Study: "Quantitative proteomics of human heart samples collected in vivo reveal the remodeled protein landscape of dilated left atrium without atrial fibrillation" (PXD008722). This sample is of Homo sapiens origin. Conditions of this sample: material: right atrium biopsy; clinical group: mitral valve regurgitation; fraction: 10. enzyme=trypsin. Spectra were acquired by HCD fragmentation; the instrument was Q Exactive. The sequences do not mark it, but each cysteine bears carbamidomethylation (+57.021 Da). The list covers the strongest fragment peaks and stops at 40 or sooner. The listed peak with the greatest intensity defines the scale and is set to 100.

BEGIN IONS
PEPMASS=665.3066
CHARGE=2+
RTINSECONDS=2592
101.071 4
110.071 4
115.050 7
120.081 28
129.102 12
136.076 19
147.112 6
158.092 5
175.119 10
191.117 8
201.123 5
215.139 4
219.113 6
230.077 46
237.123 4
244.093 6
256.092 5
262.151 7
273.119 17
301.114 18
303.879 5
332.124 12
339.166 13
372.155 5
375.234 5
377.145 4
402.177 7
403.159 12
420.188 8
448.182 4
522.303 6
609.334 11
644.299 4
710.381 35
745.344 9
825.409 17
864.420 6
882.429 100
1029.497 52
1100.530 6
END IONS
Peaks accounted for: y1 at 175.119; y2 at 262.151; y3 at 375.234; y4 at 522.303; y5 at 609.334; y6 at 710.381; y7 at 825.409; y8 at 882.429; y9 at 1029.497; y10 at 1100.530; b2 at 115.050; b3 at 230.077; b4 at 301.114; b5 at 448.182; y1-NH3 at 158.092; y8-H2O at 864.420; a4 at 273.119; a5 at 420.188; int. AF-CO at 191.117; int. LS at 201.123; int. AF at 219.113; int. GDA at 244.093; F immonium at 120.081
Candidates:
1. GGDAFGDTSFLSR	confident
PTMs: none | Chemical formula: C57H84N16O21 | Monoisotopic mass: 1328.5997 Da | Mass error: -0.8 ppm | Protein match: Cdc42 effector protein 5 (CDC42EP5, Q6NZY7) | Protein's organism: Homo sapiens | Precursor neutral mass: 1328.599 Da